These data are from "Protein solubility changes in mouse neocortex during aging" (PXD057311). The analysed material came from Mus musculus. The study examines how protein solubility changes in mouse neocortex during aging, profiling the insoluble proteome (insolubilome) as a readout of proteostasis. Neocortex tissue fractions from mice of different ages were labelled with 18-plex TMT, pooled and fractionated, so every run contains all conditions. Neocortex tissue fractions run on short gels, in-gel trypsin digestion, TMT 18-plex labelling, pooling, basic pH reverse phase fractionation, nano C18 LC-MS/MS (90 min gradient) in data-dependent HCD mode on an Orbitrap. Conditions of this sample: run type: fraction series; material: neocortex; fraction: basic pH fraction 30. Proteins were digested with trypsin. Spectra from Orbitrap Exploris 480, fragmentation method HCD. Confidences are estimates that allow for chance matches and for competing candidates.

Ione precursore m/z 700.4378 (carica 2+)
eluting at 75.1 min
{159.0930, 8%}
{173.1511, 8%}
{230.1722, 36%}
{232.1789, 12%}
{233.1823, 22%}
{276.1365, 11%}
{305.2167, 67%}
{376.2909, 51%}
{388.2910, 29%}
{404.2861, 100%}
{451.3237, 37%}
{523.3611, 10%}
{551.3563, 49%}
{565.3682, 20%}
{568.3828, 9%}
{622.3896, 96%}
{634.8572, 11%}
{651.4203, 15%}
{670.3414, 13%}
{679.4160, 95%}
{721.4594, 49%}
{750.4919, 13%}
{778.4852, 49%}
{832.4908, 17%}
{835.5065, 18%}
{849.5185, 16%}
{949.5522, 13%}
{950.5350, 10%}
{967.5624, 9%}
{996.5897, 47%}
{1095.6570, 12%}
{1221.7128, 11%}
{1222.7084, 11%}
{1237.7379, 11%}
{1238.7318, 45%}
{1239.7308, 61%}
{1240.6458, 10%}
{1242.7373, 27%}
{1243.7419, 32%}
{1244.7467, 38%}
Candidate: [+304.2071]-VFQVGNK[+304.2071], 99%
Calculated monoisotopic mass: 1398.8480 Da
Bonds covered: 6 of 6
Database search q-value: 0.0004
Protein: Phospholipid-transporting ATPase ABCA3 (Abca3, Q8R420)
Position in protein: 538-544
Observed mass: 1398.861 Da
Order not shown by the fragments: none
Matched peaks:
{159.0930, 8%} [?]
{173.1511, 8%} [?]
{230.1722, 36%} [?]
{232.1789, 12%} [?]
{233.1823, 22%} [?]
{276.1365, 11%} [internal-FQ]
{305.2167, 67%} [whole tag]
{376.2909, 51%} [a1+]
{388.2910, 29%} [?]
{404.2861, 100%} [b1+]
{451.3237, 37%} [y1+]
{523.3611, 10%} [a2+]
{551.3563, 49%} [b2+]
{565.3682, 20%} [y2+]
{568.3828, 9%} [?]
{622.3896, 96%} [y3+]
{634.8572, 11%} [?]
{651.4203, 15%} [a3+]
{670.3414, 13%} [?]
{679.4160, 95%} [b3+]
{721.4594, 49%} [y4+]
{750.4919, 13%} [a4+]
{778.4852, 49%} [b4+]
{832.4908, 17%} [y5-NH3+]
{835.5065, 18%} [b5+]
{849.5185, 16%} [y5+]
{949.5522, 13%} [b6+]
{950.5350, 10%} [?]
{967.5624, 9%} [?]
{996.5897, 47%} [y6+]
{1095.6570, 12%} [?]
{1221.7128, 11%} [?]
{1222.7084, 11%} [?]
{1237.7379, 11%} [?]
{1238.7318, 45%} [?]
{1239.7308, 61%} [?]
{1240.6458, 10%} [?]
{1242.7373, 27%} [?]
{1243.7419, 32%} [?]
{1244.7467, 38%} [?]